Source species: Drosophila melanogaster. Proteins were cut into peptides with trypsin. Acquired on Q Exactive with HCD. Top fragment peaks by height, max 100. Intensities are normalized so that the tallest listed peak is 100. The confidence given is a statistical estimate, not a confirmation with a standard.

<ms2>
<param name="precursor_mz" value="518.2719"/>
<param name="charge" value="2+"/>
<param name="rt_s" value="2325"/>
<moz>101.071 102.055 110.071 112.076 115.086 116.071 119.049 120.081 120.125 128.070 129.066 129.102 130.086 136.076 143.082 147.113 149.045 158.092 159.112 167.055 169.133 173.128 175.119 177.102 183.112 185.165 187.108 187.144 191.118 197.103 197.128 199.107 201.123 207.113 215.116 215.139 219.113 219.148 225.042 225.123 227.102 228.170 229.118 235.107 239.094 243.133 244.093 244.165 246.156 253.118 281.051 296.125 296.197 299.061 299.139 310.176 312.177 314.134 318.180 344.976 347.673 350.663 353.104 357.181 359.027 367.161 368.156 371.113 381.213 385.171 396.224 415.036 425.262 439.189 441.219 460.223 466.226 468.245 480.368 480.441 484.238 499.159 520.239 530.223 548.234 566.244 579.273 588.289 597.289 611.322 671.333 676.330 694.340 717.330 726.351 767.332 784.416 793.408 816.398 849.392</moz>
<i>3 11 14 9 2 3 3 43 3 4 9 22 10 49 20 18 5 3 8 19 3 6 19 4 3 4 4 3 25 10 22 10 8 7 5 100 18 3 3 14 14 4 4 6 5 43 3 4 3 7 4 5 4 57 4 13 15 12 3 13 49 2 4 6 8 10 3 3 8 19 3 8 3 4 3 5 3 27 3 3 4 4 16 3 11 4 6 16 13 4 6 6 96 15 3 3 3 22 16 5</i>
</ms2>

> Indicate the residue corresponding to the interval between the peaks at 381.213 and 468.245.
A residue mass of 87.032, that of serine (S), matches the observed gap of 87.032.

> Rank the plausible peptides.
EIVPESAYK
Confidence: very strong
Not ruled out: none in contention

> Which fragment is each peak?
102.055 = a1 | 129.102 = y1-H2O | 130.086 = y1-NH3 | 136.076 = Imm-Y | 147.113 = y1 | 169.133 = VP-CO internal | 197.128 = VP internal | 199.107 = PE-CO internal | 207.113 = AY-CO internal | 215.139 = a2 | 225.123 = b2-H2O | 227.102 = PE internal | 235.107 = AY internal | 243.133 = b2 | 296.125 = PES-H2O internal | 310.176 = y2 | 314.134 = PES internal | 347.673 = y6++ | 381.213 = y3 | 385.171 = PESA internal | 468.245 = y4 | 548.234 = PESAY internal | 579.273 = y5-H2O | 597.289 = y5 | 676.330 = y6-H2O | 694.340 = y6 | 793.408 = y7

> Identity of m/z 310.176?
The peak at m/z 310.176 belongs to y2, i.e. the last 2 residues (YK), charge 1+.

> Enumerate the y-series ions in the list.
y1, y2, y3, y4, y5, y6 and y7.

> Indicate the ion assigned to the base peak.
Ion: a2. m/z: 215.139. Corresponds to the first 2 residues (EI), charge 1+, minus CO.

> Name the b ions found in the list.
b2.